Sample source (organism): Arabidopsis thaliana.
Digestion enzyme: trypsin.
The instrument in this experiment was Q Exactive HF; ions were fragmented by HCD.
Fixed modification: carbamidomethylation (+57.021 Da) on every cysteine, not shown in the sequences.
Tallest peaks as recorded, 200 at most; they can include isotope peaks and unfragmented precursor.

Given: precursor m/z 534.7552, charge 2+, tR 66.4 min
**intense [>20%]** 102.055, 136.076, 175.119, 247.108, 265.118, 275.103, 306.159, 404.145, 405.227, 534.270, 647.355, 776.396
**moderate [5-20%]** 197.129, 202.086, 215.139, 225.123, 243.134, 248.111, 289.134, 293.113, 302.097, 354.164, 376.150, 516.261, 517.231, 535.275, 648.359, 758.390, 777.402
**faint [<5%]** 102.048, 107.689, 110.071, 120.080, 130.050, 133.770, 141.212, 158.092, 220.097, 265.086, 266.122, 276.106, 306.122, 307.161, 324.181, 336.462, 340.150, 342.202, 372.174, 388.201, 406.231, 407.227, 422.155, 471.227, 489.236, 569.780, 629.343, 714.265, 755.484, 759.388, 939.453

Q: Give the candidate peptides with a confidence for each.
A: EYELEVMR, 99%

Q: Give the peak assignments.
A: {"175.119": "y1", "306.159": "y2", "405.227": "y3", "647.355": "y5", "324.181": "y5^2", "776.396": "y6", "939.453": "y7", "293.113": "b2", "422.155": "b3", "158.092": "y1-17", "289.134": "y2-17", "388.201": "y3-17", "516.261": "y4-18", "629.343": "y5-18", "758.390": "y6-18", "275.103": "b2-18", "404.145": "b3-18", "517.231": "b4-18", "102.055": "a1", "265.118": "a2", "215.139": "int(EL-28)", "225.123": "int(EL-18)", "243.134": "int(EL)", "342.202": "int(LEV)", "354.164": "int(ELE-18)", "372.174": "int(ELE)", "136.076": "Imm-Y", "266.122": "a2+i", "276.106": "b2-18+i", "307.161": "y2+i", "406.231": "y3+i", "648.359": "y5+i", "759.388": "y6-18+i", "777.402": "y6+i"}

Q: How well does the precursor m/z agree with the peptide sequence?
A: We calculate m/z 534.7551, so the error is +0.1 ppm.

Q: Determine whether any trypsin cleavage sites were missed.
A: Missed cleavages: none.

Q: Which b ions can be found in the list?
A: b2 and b3.